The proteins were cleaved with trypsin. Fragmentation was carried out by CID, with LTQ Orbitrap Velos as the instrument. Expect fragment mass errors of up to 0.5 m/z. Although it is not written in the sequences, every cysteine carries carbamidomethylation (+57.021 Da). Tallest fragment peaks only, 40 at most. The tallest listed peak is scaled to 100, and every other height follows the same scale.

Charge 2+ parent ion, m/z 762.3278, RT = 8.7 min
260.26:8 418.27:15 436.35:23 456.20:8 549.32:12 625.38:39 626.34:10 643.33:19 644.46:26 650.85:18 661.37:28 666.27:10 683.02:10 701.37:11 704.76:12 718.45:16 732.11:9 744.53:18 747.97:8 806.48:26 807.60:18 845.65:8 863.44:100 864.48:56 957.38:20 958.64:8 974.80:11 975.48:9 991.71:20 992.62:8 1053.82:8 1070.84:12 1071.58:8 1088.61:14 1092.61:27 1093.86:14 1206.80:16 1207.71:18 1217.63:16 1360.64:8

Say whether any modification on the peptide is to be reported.
Modifications to report: none.

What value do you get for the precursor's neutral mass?
First m/z − 1.00728, then × 2: 1522.641 Da.

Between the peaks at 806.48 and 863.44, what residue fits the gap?
The separation is 56.96, consistent with glycine (G) at residue mass 57.02.

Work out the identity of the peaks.
- y3 +ECK, 436.35
- y4 +L, 549.32
- y6 +PC, 806.48
- y7 +G, 863.44
- y9 +TQ, 1092.61
- b6, 661.37
- b7 +G, 718.45
- b9 +PC, 975.48
- b10 +L, 1088.61
- b11 +E, 1217.63
- y3-H2O, 418.27
- b6-H2O, 643.33
- b6-NH3, 644.46
- b7-NH3, 701.37
- b10-NH3, 1071.58
- b12-NH3, 1360.64
- y6 M+1, 807.60
- y7 M+1, 864.48

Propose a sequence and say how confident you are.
{"STENTQGPCLECK": 0.99}

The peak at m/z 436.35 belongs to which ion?
Peak m/z 436.35 -> y3: the last 3 residues (ECK), charge 1+.

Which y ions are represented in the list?
y3, y4, y6, y7 and y9.

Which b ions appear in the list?
b6, b7, b9, b10 and b11.

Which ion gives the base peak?
That peak, m/z 863.44, is y7: the last 7 residues (GPCLECK), charge 1+.